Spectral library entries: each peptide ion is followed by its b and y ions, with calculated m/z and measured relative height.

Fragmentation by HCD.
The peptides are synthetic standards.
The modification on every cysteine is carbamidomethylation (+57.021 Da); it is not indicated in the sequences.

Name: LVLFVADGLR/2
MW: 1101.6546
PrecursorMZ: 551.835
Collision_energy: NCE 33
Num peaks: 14
175.119 6 y1+
213.160 83 b2+
315.682 1 y6++
326.244 20 b3+
345.224 39 y3+
389.216 1 y7++
445.758 2 y8++
460.251 10 y4+
473.312 4 b4+
531.289 47 y5+
630.357 70 y6+
777.425 76 y7+
890.509 100 y8+
989.578 6 y9+

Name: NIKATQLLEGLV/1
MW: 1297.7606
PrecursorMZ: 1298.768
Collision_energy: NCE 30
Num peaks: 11
228.134 26 b2+
356.229 22 b3+
427.266 84 b4+
528.314 41 b5+
656.373 72 b6+
769.457 100 b7+
882.541 80 b8+
1011.583 65 b9+
1068.605 53 b10+
1071.641 27 y10+
1181.689 77 b11+

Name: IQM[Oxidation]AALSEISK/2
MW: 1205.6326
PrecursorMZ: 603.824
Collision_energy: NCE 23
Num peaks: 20
147.113 3 y1+
234.145 8 y2+
242.150 66 b2+
347.229 4 y3+
389.185 17 b3+
460.222 10 b4+
476.271 4 y4+
483.252 7 y9++
531.260 8 b5+
547.282 40 y10++
563.304 17 y5+
644.344 8 b6+
676.388 17 y6+
731.376 2 b7+
747.425 20 y7+
818.462 36 y8+
860.418 2 b8+
965.497 100 y9+
973.502 3 b9+
1093.556 2 y10+

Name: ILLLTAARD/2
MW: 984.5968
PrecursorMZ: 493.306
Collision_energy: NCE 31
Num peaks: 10
227.175 87 b2+
290.146 1 y2+
340.259 25 b3+
361.183 5 y3+
432.220 15 y4+
453.344 1 b4+
533.268 64 y5+
646.352 61 y6+
759.436 100 y7+
872.520 14 y8+

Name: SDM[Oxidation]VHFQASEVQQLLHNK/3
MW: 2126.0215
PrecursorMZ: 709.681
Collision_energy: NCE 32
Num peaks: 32
147.113 18 y1+
203.066 9 b2+
261.156 62 y2+
350.102 35 b3+
398.215 98 y3+
431.182 19 b7++
440.754 6 y7++
466.700 22 b8++
490.288 8 y8++
510.216 15 b9++
511.299 62 y4+
554.809 5 y9++
574.737 21 b10++
586.229 21 b5+
598.325 6 y10++
624.272 9 b11++
624.383 50 y5+
733.297 26 b6+
752.441 52 y6+
771.407 15 y13++
839.937 32 y14++
861.356 35 b7+
880.500 71 y7+
889.471 5 y15++
932.393 51 b8+
979.568 33 y8+
1019.425 27 b9+
1108.611 15 y9+
1148.468 100 b10+
1195.643 14 y10+
1247.536 39 b11+
1375.595 9 b12+

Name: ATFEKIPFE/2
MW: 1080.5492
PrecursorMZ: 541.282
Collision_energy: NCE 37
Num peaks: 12
148.060 31 y1+
173.092 28 b2+
295.129 37 y2+
392.182 100 y3+
449.203 8 b4+
505.266 10 y4+
577.298 3 b5+
633.361 10 y5+
690.382 22 b6+
762.403 15 y6+
787.435 4 b7+
909.472 3 y7+

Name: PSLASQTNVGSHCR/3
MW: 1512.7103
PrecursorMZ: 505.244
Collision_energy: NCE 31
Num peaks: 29
175.119 7 y1+
185.092 29 b2+
236.608 4 y3++
280.124 3 y4++
298.176 11 b3+
308.635 9 y5++
335.150 11 y2+
358.169 7 y6++
369.213 11 b4+
415.190 3 y7++
456.245 4 b5+
465.714 8 y8++
472.209 12 y3+
529.743 3 y9++
559.241 16 y4+
573.259 20 y10++
584.304 9 b6+
608.778 18 y11++
616.262 100 y5+
665.320 13 y12++
685.352 4 b7+
708.836 19 y13++
715.330 25 y6+
799.394 7 b8+
829.373 21 y7+
930.421 19 y8+
1058.480 4 y9+
1145.512 5 y10+
1216.549 3 y11+

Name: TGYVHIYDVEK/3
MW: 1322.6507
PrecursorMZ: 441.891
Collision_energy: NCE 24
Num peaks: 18
147.113 10 y1+
159.076 15 b2+
276.155 4 y2+
279.637 4 b5++
322.140 2 b3+
375.224 9 y3+
383.703 2 y6++
452.232 38 y7++
475.224 2 b8++
490.251 5 y4+
501.766 22 y8++
558.267 4 b5+
583.298 33 y9++
611.809 100 y10++
653.314 14 y5+
766.398 11 y6+
903.457 8 y7+
949.441 2 b8+

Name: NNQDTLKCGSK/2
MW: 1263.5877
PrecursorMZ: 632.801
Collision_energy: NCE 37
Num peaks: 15
147.113 41 y1+
229.093 34 b2+
234.145 24 y2+
291.166 30 y3+
357.152 10 b3+
397.215 16 y7++
451.197 100 y4+
454.729 4 y8++
518.758 3 y9++
575.780 7 y10++
579.292 42 y5+
692.376 24 y6+
793.424 39 y7+
908.451 49 y8+
1036.509 11 y9+

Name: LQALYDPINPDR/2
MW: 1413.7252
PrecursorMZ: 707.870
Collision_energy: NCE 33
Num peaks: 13
175.119 11 y1+
242.150 47 b2+
313.187 49 b3+
356.193 3 y6++
387.199 11 y3+
426.271 3 b4+
501.242 6 y4+
614.326 2 y5+
711.378 100 y6+
826.405 19 y7+
989.469 29 y8+
1102.553 15 y9+
1173.590 34 y10+

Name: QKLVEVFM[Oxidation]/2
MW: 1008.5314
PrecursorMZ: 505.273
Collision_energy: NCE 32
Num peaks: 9
166.053 100 y1+
257.161 2 b2+
313.122 53 y2+
370.245 5 b3+
412.190 3 y3+
469.313 3 b4+
598.356 4 b5+
697.424 6 b6+
844.493 3 b7+